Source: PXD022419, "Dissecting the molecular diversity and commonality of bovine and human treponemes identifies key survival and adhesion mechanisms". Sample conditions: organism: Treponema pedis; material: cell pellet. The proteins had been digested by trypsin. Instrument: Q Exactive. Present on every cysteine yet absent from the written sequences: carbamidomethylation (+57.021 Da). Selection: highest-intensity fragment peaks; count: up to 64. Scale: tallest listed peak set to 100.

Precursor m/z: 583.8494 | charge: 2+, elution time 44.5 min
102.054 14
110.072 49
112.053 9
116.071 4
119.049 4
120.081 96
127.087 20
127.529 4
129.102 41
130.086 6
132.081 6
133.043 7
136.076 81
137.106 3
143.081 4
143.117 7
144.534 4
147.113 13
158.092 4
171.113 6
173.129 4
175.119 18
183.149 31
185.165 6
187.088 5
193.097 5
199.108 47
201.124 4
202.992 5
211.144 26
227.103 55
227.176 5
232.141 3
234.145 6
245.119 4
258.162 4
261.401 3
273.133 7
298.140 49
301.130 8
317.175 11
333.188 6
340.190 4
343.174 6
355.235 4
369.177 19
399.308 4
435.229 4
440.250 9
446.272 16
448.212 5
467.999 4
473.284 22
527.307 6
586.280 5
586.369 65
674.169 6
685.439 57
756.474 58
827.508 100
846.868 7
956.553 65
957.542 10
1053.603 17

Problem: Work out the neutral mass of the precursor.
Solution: 1165.684 Da, obtained as 2 × (m/z − 1.00728).

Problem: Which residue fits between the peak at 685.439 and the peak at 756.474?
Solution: With a residue mass of 71.037, alanine (A) matches the gap of 71.035.

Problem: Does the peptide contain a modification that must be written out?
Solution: No, none.

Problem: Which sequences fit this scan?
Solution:
- LPEAAVIINAR: confident

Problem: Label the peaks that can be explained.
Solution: 175.119 y1 | 473.284 y4 | 586.369 y5 | 685.439 y6 | 756.474 y7 | 827.508 y8 | 956.553 y9 | 1053.603 y10 | 527.307 y10++ | 211.144 b2 | 340.190 b3 | 158.092 y1-NH3 | 343.174 y3-NH3 | 183.149 a2 | 143.081 AA internal | 143.117 AV-CO internal | 171.113 AV internal | 199.108 PE-CO internal | 227.103 PE internal | 227.176 II internal | 298.140 PEA internal | 355.235 AAVI internal | 369.177 PEAA internal | 102.054 immonium E

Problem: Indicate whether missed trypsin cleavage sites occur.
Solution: No missed sites.

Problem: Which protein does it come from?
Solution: Single-stranded-DNA-specific exonuclease RecJ (recJ, S5ZNS4, Treponema pedis), residues 170 to 180.

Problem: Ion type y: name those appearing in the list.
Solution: y1, y4, y5, y6, y7, y8, y9 and y10.